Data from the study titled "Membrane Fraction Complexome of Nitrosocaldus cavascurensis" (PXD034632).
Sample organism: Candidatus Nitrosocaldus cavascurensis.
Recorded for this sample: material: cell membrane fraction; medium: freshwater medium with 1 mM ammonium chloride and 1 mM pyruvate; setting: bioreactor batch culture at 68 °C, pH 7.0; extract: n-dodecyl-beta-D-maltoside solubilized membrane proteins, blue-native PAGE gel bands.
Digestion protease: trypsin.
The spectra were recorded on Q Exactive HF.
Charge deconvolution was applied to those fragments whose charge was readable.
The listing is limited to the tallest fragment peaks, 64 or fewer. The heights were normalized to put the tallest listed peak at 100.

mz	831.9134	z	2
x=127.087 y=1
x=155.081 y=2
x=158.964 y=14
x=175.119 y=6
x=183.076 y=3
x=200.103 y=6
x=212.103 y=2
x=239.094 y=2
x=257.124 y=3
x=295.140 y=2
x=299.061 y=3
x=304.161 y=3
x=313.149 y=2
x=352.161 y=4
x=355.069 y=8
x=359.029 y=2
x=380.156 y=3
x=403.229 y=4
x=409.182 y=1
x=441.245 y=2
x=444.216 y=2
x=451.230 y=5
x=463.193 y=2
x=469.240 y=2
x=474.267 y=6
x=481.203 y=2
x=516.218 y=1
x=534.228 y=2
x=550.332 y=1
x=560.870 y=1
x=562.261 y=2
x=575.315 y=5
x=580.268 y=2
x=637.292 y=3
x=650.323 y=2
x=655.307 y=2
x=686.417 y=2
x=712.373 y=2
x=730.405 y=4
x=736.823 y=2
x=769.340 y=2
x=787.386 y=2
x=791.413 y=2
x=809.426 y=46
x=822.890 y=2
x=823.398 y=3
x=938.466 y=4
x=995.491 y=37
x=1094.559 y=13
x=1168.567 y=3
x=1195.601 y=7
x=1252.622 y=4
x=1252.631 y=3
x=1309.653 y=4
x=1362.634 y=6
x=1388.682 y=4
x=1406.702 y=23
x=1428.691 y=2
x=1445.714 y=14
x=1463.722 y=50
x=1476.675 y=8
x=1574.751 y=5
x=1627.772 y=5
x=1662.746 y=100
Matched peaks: int GP-CO (127.09); int GP (155.08); y(1)+ (175.12); b(2)-NH3+ (183.08); b(2)+ (200.10); int GPG (212.10); b(3)+ (257.12); y(2)+ (304.16); int PGGT (313.15); y(3)+ (403.23); int PGGTVG (469.24); y(4)+ (474.27); y(5)+ (575.32); b(8)-H2O+ (650.32); y(6)+ (712.37); y(16)-H2O++ (787.39); y(7)-H2O+ (791.41); y(7)+ (809.43); prec-NH3++ (823.40); y(8)+ (938.47); y(9)+ (995.49); y(10)+ (1094.56); y(11)+ (1195.60); y(12)+ (1252.63); y(13)+ (1309.65); y(14)-H2O+ (1388.68); y(14)+ (1406.70); y(15)-H2O+ (1445.71); y(15)+ (1463.72); y(16)-NH3+ (1574.75)
First choice: AQGPGGTVGEPHTAVER
ID confidence: 0.99
Also possible: none
Chemical formula: C69H111N23O25
Explained intensity: 56%
Cleavages seen: 15 of 16
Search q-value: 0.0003
Protein match: DUF1512 domain-containing protein (NCAV_1076, A0A2K5ARH6)
Location: 266-282
Residues whose order the peaks leave open: A1-Q2